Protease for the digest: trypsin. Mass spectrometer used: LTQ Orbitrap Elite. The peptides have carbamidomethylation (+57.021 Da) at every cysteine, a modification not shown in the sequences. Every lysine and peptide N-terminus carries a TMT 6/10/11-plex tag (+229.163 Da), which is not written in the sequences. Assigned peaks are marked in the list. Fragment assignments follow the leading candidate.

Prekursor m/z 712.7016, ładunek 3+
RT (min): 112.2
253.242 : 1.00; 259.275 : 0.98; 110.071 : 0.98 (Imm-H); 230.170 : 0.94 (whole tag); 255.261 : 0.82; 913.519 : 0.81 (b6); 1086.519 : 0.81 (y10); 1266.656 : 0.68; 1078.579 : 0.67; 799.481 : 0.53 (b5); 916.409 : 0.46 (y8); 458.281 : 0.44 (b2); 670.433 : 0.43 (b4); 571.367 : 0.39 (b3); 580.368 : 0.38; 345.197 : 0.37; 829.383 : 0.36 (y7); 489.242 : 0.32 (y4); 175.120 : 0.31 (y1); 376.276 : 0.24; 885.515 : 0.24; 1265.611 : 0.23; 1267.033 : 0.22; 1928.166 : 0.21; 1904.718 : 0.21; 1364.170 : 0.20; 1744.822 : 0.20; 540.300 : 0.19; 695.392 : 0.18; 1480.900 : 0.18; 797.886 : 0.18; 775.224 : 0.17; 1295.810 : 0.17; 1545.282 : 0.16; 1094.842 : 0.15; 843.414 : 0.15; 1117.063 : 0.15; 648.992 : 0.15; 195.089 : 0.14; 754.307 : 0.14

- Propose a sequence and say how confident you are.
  {"IDIVENHGLSPQDAENR": "high"}

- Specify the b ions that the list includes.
  b2, b3, b4, b5 and b6.

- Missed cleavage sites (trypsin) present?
  None were missed.